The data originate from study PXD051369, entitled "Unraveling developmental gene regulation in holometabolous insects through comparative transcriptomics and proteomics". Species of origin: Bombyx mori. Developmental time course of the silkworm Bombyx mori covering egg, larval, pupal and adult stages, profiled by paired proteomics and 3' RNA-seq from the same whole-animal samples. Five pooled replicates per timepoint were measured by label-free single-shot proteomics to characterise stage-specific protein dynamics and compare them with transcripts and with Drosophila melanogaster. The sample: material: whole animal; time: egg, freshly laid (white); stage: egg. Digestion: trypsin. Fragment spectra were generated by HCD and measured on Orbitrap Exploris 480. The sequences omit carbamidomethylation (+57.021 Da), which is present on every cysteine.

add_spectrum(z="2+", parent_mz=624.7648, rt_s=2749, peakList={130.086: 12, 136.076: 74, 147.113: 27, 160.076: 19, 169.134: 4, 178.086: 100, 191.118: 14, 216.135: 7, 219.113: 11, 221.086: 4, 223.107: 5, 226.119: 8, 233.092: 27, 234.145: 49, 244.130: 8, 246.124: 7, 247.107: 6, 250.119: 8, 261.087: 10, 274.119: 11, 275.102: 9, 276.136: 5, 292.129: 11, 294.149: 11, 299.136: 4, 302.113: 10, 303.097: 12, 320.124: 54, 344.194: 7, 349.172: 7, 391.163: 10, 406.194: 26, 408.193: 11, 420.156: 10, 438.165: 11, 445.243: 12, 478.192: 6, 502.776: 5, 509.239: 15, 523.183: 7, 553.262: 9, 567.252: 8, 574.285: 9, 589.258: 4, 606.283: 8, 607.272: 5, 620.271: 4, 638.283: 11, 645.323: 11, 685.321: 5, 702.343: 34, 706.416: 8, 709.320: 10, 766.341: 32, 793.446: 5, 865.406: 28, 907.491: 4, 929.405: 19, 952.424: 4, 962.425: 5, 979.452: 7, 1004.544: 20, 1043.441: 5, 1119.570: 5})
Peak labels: 178.09 a1; 136.08 Y immonium; 320.12 b2; 702.34 y7-64; 766.34 y7; 865.41 y8-64; 147.11 y1; 929.41 y8; 509.24 y4; 445.24 y4-64; 303.10 b2-17; 130.09 y1-17; 292.13 a2; 294.15 y2; 638.28 y5; 408.19 y3; 645.32 y6-64; 709.32 y6; 302.11 b2-18; 391.16 y3-17; 574.29 y5-64; 344.19 y3-64; 523.18 b4-17; 979.45 y9-64; 276.14 y2-18; 1043.44 y9; 620.27 y5-18
Putative peptide: [Acetyl]-YNYGAETNM[Oxidation]K (80%)